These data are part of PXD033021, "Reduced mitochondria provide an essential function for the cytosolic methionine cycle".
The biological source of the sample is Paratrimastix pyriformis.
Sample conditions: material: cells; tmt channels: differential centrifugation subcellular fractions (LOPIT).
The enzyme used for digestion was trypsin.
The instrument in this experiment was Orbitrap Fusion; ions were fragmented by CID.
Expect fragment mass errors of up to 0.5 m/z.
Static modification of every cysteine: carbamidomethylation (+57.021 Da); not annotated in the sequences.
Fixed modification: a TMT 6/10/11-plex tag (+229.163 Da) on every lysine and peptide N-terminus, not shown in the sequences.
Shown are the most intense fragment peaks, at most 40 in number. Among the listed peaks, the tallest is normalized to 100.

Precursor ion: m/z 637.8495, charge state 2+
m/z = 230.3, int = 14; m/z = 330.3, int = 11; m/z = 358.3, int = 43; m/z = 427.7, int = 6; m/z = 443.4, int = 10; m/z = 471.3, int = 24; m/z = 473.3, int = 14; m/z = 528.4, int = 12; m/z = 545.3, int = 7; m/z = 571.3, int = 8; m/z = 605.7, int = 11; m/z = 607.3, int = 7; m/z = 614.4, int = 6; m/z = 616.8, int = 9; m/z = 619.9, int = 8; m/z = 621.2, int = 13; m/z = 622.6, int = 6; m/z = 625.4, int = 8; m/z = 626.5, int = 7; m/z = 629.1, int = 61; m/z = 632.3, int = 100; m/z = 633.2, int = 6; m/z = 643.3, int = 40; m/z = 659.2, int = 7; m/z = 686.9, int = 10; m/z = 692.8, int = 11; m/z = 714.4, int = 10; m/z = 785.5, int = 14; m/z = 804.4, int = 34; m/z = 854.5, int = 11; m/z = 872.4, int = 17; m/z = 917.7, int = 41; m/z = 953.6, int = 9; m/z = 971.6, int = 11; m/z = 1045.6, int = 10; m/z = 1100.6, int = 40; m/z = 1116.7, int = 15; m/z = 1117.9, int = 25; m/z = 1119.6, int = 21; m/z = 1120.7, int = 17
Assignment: QLGDAASVER
Conf.: 99%
Calculated mass: 1273.6829 Da | Mass error: +1.2 ppm | Share of listed intensity explained: 71% | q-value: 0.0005 | Species: Paratrimastix pyriformis | Observed mass: 1273.684 Da | Order not fixed by the main ion series: none
Peak identities:
a1	330.3
b1	358.3
a2	443.4
b2	471.3
y4-17	473.3
b3	528.4
y6-18	614.4
b4-18	625.4
parent-18(2+)	629.1
y6	632.3
y6 13C	633.2
b4	643.3
b5	714.4
b6	785.5
y8	804.4
b7-18	854.5
b7	872.4
y9	917.7
b8-18	953.6
b8	971.6
b9	1100.6